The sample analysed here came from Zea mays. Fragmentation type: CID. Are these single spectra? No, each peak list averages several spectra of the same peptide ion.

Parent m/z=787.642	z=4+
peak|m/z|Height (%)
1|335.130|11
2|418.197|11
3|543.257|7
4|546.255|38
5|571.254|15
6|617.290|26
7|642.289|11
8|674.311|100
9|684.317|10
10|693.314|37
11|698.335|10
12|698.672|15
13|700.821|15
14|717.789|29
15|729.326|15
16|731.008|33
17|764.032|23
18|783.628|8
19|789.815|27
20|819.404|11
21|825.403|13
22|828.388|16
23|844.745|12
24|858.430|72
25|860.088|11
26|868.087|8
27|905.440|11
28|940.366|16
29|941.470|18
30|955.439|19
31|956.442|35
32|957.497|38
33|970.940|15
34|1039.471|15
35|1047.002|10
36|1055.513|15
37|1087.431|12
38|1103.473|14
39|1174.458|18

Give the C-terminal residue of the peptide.
The residue is arginine (R).

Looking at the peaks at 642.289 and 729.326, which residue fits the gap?
The residue matching the gap of 87.037 is serine (S), residue mass 87.032.

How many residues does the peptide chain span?
Peptide length = 31 residues.

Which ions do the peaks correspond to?
674.311 -> y8+ | 858.430 -> y10+ | 546.255 -> y6+ | 957.497 -> y11+ | 693.314 -> b19+++ | 731.008 -> b20+++ | 617.290 -> y7+ | 764.032 -> b21+++ | 941.470 -> b9+ | 828.388 -> b8+ | 1055.513 -> b10+ | 970.940 -> b18++ | 729.326 -> b7+ | 698.672 -> y21+++ iso1 | 571.254 -> b5+ | 1039.471 -> b19++ | 825.403 -> b23+++ | 335.130 -> b3+ | 642.289 -> b6+ | 905.440 -> y27+++ | 819.404 -> y17++ | 418.197 -> y4+ | 1047.002 -> y21++ | 698.335 -> y21+++ | 868.087 -> b25+++ | 543.257 -> a5+

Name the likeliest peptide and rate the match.
GYNVHASVLNPDDKAETEHLVALGAGAGEGR (confidence 99%)

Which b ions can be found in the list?
b3, b5, b6, b7, b8, b9, b10, b18, b19, b20, b21, b23 and b25.

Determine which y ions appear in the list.
y4, y6, y7, y8, y10, y11, y17, y21 and y27.

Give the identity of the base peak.
At m/z 674.311 the ion is y8+, which denotes the last 8 residues (GAGAGEGR), charge 1+.

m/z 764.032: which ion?
The peak at m/z 764.032 is the ion b21+++, which here means the first 21 residues (GYNVHASVLNPDDKAETEHLV), charge 3+.